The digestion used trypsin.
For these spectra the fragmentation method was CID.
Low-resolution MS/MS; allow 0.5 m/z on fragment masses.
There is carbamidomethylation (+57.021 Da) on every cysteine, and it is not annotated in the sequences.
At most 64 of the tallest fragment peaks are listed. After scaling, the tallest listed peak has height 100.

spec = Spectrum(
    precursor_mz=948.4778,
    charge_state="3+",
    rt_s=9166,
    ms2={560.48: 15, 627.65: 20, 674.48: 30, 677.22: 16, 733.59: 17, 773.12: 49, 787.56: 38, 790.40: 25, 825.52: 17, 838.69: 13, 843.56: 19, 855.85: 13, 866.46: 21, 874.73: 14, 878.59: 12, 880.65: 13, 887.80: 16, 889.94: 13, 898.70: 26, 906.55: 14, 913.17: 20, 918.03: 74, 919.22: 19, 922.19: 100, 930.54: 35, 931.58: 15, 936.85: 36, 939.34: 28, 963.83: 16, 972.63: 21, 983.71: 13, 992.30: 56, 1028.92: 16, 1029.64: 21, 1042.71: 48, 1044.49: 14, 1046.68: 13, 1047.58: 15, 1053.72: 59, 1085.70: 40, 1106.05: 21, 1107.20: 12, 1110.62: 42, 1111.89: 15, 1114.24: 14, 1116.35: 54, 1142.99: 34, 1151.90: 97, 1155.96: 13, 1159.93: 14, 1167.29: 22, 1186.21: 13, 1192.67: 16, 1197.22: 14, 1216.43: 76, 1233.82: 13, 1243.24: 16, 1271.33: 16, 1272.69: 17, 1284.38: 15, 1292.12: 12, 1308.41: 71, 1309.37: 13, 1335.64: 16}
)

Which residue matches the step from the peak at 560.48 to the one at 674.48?
For a gap of 114.00, the match is asparagine (N), with residue mass 114.04.

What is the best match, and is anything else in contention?
* VEALEAFTGFETNNKYEILNSLGQR (99%)

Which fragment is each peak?
y5 (560.48), y6 (674.48), y7 (787.56), y14^2 (825.52), y15^2 (889.94), y16^2 or b17-18^2 (963.83), b17^2 (972.63), y17^2 (992.30), b18^2 (1028.92), y9 (1029.64), y18^2 (1042.71), b10-18 (1047.58), b19^2 (1085.70), y19^2 (1116.35), b20^2 (1142.99), y20^2 (1151.90), b21^2 (1186.21), y10 (1192.67), y21^2 (1216.43), b22-18^2 (1233.82), b23^2 (1271.33), y22^2 (1272.69), y23^2 (1308.41)